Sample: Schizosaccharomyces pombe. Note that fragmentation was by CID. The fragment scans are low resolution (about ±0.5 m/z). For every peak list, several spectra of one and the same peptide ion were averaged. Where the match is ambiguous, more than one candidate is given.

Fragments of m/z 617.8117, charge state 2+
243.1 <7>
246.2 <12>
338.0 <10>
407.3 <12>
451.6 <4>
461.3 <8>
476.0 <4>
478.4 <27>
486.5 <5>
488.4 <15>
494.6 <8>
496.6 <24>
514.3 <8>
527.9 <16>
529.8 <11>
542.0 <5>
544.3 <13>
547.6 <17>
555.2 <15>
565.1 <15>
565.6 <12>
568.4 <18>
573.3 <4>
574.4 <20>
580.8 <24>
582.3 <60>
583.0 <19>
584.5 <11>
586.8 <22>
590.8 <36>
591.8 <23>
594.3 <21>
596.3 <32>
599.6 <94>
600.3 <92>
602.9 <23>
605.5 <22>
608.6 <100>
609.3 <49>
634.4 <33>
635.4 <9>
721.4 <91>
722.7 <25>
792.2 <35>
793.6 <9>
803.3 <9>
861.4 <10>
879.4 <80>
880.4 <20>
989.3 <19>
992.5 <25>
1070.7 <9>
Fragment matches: 246.2 = y2 +VK; 634.4 = y6; 721.4 = y7 +S; 792.2 = y8 +A; 879.4 = y9 +S; 992.5 = y10 +I; 243.1 = b2 +EL; 514.3 = b5 +ISA; 803.3 = b8 +SSD; 989.3 = b10 +GE; 861.4 = y9-H2O; 486.5 = a5; 573.3 = a6; 608.6 = precursor-H2O++; 635.4 = y6 isotope; 880.4 = y9 isotope
Best match: ELISASSDGEVK
Probability: 0.99
Other possibilities: none found
Formula: C51H87N13O22
Explained intensity: 36%
Cleavages seen: 7 of 11
Protein: Target of rapamycin complex 1 subunit mip1 (mip1, P87141)
Protein's organism: Schizosaccharomyces pombe
Order not fixed by the main ion series: E1-L2, S7-D8, G9-E10, V11-K12